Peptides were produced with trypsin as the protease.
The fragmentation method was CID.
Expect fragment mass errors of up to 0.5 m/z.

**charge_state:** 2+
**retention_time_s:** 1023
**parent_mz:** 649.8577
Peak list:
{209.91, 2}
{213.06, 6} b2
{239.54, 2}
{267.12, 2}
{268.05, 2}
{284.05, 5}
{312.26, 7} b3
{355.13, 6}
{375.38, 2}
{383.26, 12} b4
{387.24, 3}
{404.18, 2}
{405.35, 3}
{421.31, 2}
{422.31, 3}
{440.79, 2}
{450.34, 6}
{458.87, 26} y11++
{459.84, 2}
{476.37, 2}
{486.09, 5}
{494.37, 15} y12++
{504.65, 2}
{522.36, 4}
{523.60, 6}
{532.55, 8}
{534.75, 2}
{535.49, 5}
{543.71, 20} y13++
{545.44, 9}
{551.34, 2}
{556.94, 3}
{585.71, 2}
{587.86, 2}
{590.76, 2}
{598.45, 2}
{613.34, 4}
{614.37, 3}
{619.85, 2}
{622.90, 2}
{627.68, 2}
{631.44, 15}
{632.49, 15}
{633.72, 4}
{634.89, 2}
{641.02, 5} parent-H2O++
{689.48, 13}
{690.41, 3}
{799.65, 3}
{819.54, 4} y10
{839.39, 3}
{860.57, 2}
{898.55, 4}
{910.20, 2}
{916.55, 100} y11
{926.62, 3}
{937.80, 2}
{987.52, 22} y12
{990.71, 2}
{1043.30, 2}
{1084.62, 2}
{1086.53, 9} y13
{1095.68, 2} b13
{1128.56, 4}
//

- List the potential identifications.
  {"VLVAPGNGGTAASGK": 0.99}